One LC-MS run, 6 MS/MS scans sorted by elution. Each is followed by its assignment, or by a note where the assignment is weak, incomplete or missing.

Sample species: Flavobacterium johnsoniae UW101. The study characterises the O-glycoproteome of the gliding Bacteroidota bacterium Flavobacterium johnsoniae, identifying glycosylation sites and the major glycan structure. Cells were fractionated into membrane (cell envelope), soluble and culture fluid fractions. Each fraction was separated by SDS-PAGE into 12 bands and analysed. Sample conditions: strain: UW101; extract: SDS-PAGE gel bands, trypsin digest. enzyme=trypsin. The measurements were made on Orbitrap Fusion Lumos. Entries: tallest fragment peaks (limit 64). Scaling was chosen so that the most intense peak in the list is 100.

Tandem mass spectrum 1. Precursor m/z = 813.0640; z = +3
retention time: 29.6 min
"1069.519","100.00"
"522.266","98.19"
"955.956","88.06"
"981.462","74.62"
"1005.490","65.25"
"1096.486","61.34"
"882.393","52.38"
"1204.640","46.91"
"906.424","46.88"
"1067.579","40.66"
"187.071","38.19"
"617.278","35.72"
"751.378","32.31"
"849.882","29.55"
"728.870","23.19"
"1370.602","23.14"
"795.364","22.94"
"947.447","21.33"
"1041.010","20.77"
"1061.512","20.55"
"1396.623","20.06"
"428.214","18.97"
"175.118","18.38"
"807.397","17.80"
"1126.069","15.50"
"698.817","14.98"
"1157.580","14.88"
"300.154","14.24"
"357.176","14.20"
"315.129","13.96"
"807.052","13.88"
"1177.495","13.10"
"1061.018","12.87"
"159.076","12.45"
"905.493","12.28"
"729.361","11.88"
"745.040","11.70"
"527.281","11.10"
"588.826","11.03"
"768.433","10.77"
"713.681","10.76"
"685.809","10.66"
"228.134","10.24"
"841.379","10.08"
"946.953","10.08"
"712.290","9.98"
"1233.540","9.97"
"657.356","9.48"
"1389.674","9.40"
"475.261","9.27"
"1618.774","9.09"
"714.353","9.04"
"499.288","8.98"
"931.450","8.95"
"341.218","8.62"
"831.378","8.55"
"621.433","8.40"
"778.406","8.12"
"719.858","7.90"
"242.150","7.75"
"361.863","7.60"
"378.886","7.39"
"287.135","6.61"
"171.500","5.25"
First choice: GEIGAVVLGRDHHDVSGTDSPYR
P(correct): 0.99
Mass error: -3.3 ppm
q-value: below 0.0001
Protein match: Urocanate hydratase (hutU, A5FIN3)
Observed mass: 2436.170 Da
Residues whose order the peaks leave open: G1-E2, G9-D11, G17-D19, S20-Y22
Ion assignments:
| m/z | ion |
|---|---|
| 159.076 | a2 |
| 175.118 | y1 |
| 187.071 | b2 |
| 228.134 | int. GAV |
| 242.150 | int. IGA |
| 300.154 | b3 |
| 341.218 | int. IGAV |
| 357.176 | b4 |
| 428.214 | b5 |
| 499.288 | a6 |
| 522.266 | y4 |
| 527.281 | b6 |
| 617.278 | y11²⁺ |
| 685.809 | y12²⁺ |
| 719.858 | b14-H2O²⁺ |
| 728.870 | b14²⁺ |
| 778.406 | b15²⁺ |
| 795.364 | y7 |
| 807.397 | parent-NH3³⁺ |
| 849.882 | y15²⁺ |
| 882.393 | y8 |
| 906.424 | y16²⁺ |
| 946.953 | y17-H2O²⁺ |
| 947.447 | y17-NH3²⁺ |
| 955.956 | y17²⁺ |
| 981.462 | y9 |
| 1005.490 | y18²⁺ |
| 1041.010 | y19²⁺ |
| 1067.579 | b11 |
| 1069.519 | y20²⁺ |
| 1096.486 | y10 |
| 1126.069 | y21²⁺ |
| 1204.640 | b12 |
| 1233.540 | y11 |
| 1370.602 | y12 |

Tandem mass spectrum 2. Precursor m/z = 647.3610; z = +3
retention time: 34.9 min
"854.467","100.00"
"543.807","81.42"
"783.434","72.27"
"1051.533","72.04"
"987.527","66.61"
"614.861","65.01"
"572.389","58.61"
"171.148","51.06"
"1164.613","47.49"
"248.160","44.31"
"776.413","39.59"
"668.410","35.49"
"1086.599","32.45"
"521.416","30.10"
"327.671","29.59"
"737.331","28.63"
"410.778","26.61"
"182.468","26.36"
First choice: ADRVLIDAPC(cam)SGLGVLKR
P(correct): 0.60
Other contenders: something unlisted (0.40)
Observed mass: 1939.061 Da
Ion assignments:
| m/z | ion |
|---|---|
| 543.807 | y10²⁺ |
| 572.389 | y5 |
| 668.410 | b6 |
| 783.434 | b7 |
| 854.467 | b8 |
| 1086.599 | y10 |

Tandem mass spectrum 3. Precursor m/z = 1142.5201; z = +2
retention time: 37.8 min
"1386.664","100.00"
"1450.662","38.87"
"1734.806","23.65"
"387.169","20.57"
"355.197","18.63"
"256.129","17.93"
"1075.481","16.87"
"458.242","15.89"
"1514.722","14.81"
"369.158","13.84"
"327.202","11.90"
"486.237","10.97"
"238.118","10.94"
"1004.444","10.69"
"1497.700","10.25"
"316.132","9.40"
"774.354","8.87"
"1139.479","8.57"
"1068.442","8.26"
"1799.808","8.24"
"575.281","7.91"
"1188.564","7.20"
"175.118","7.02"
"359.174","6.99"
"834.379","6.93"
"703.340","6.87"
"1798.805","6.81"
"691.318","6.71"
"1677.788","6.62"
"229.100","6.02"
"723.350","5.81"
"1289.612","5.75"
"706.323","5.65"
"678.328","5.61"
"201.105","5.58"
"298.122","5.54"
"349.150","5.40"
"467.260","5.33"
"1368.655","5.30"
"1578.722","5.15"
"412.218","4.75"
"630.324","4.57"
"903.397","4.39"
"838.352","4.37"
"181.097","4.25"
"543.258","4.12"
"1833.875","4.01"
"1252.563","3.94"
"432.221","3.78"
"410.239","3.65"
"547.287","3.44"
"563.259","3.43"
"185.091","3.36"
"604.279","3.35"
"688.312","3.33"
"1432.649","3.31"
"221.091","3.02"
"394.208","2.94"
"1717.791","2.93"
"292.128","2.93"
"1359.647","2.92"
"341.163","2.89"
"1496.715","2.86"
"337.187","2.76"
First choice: MPSAVGYQPTLATEM(ox)GAMQER
P(correct): 0.99
Mass error: -3.4 ppm
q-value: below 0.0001
Protein match: ATP synthase subunit beta (atpD, A5FLS1)
Observed mass: 2283.026 Da
Residues whose order the peaks leave open: M1-P2, P9-T10, T13-E14, G16-A17, Q19-E20
Ion assignments:
| m/z | ion |
|---|---|
| 175.118 | y1 |
| 201.105 | a2 |
| 229.100 | b2 |
| 238.118 | int. PSA-H2O |
| 256.129 | int. PSA |
| 298.122 | b3-H2O |
| 316.132 | b3 |
| 349.150 | int. GYQ |
| 355.197 | int. PSAV |
| 359.174 | a4 |
| 369.158 | b4-H2O |
| 387.169 | b4 |
| 412.218 | int. PSAVG |
| 432.221 | y3 |
| 458.242 | a5 |
| 486.237 | b5 |
| 543.258 | b6 |
| 563.259 | y4 |
| 575.281 | int. PSAVGY |
| 678.328 | a7 |
| 688.312 | b7-H2O |
| 691.318 | y6 |
| 706.323 | b7 |
| 774.354 | y7-CH4SO |
| 834.379 | b8 |
| 838.352 | y7 |
| 903.397 | y8-CH4SO |
| 1004.444 | y9-CH4SO |
| 1068.442 | y9 |
| 1075.481 | y10-CH4SO |
| 1139.479 | y10 |
| 1188.564 | y11-CH4SO |
| 1252.563 | y11 |
| 1289.612 | y12-CH4SO |
| 1386.664 | y13-CH4SO |
| 1432.649 | y13-H2O |
| 1450.662 | y13 |
| 1514.722 | y14-CH4SO |
| 1578.722 | y14 |
| 1677.788 | y15-CH4SO |
| 1734.806 | y16-CH4SO |
| 1798.805 | y16 |
| 1799.808 | y16 13C |
| 1833.875 | y17-CH4SO |

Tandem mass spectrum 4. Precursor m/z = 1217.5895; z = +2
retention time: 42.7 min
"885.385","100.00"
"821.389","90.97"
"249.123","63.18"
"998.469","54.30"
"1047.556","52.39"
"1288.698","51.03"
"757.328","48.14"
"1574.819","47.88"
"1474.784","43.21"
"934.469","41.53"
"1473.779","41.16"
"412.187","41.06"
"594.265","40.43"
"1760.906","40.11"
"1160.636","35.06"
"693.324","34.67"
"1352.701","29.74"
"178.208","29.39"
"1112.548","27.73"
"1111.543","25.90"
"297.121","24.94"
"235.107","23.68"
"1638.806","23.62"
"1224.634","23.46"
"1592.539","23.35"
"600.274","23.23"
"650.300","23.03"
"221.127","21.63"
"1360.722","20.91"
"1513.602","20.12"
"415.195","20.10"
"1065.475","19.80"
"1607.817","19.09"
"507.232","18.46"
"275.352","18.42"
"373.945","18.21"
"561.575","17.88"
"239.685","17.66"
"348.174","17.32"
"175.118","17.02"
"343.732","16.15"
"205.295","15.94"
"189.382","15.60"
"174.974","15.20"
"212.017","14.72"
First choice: TFYAQGQTGQQLLLGAYSAM(ox)NR
P(correct): 0.99
Mass error: -4.2 ppm
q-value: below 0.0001
Protein match: succinate dehydrogenase (Fjoh_0676, A5FM52)
Observed mass: 2433.164 Da
Residues whose order the peaks leave open: T1-F2, A4-Q10, G15-A16, A19-N21
Ion assignments:
| m/z | ion |
|---|---|
| 175.118 | y1 |
| 221.127 | a2 |
| 249.123 | b2 |
| 412.187 | b3 |
| 415.195 | int. QGQT |
| 507.232 | y4 |
| 594.265 | y5 |
| 693.324 | y6-CH4SO |
| 757.328 | y6 |
| 821.389 | y8-CH4SO |
| 885.385 | y8 |
| 934.469 | y9-CH4SO |
| 998.469 | y9 |
| 1047.556 | y10-CH4SO |
| 1111.543 | y10 |
| 1112.548 | y10 13C |
| 1160.636 | y11-CH4SO |
| 1224.634 | y11 |
| 1288.698 | y12-CH4SO |
| 1352.701 | y12 |
| 1473.779 | y14-CH4SO |
| 1474.784 | y14-CH4SO 13C |
| 1574.819 | y15-CH4SO |

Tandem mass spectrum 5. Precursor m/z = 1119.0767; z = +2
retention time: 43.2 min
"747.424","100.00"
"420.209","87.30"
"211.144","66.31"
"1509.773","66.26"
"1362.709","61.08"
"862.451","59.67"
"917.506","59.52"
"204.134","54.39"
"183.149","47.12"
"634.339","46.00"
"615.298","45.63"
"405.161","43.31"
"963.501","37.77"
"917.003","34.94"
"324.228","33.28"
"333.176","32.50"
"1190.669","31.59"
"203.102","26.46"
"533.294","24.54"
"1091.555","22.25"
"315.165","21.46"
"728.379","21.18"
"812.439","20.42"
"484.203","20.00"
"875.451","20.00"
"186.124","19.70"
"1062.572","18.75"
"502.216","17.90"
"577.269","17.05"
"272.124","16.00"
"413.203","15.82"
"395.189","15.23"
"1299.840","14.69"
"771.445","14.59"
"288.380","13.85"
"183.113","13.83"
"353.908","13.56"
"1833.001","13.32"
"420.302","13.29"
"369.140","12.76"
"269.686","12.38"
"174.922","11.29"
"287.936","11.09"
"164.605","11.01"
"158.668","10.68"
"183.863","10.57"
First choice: TTSDPIIFGDKVTDLTLSEGK
P(correct): 0.99
Mass error: -3.8 ppm
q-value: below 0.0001
Protein match: Hypothetical lipoprotein (Fjoh_0405, A5FMX3)
Observed mass: 2236.139 Da
Residues whose order the peaks leave open: S3-D4, G9-D10, G20-K21
Ion assignments:
| m/z | ion |
|---|---|
| 183.149 | int. PI-CO |
| 186.124 | y2-H2O |
| 203.102 | b2 |
| 204.134 | y2 |
| 211.144 | int. PI |
| 272.124 | b3-H2O |
| 315.165 | y3-H2O |
| 324.228 | int. PII |
| 333.176 | y3 |
| 405.161 | b4 |
| 413.203 | int. SDPI |
| 420.209 | y4 |
| 484.203 | b5-H2O |
| 502.216 | b5 |
| 533.294 | y5 |
| 615.298 | b6 |
| 634.339 | y6 |
| 728.379 | b7 |
| 747.424 | y7 |
| 862.451 | y8 |
| 875.451 | b8 |
| 917.003 | y17²⁺ |
| 917.506 | y17²⁺ 13C |
| 963.501 | y9 |
| 1062.572 | y10 |
| 1190.669 | y11 |
| 1362.709 | y13 |
| 1509.773 | y14 |
| 1833.001 | y17 |

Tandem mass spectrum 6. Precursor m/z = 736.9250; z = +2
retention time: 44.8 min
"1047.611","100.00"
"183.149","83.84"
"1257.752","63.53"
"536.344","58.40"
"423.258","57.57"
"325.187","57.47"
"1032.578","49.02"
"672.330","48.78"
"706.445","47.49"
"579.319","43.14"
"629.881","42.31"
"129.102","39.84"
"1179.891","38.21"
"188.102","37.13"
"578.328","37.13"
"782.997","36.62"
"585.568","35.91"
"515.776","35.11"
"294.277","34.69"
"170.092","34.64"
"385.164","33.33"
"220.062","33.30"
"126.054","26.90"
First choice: QSPLNNIAVIYIK
P(correct): 0.90
Mass error: -3.0 ppm
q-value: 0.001
Protein match: histidine kinase (Fjoh_4845, A5FAC3)
Observed mass: 1471.835 Da
Residues whose order the peaks leave open: Q1-S2, P3-L4, N5-I7, A8-V9, Y11-K13
Ion assignments:
| m/z | ion |
|---|---|
| 129.102 | y1-H2O |
| 188.102 | a2 |
| 325.187 | int. PLN |
| 423.258 | y3 |
| 536.344 | y4 |
| 706.445 | y6 |
| 1032.578 | b10-H2O |
| 1047.611 | y9 |
| 1257.752 | y11 |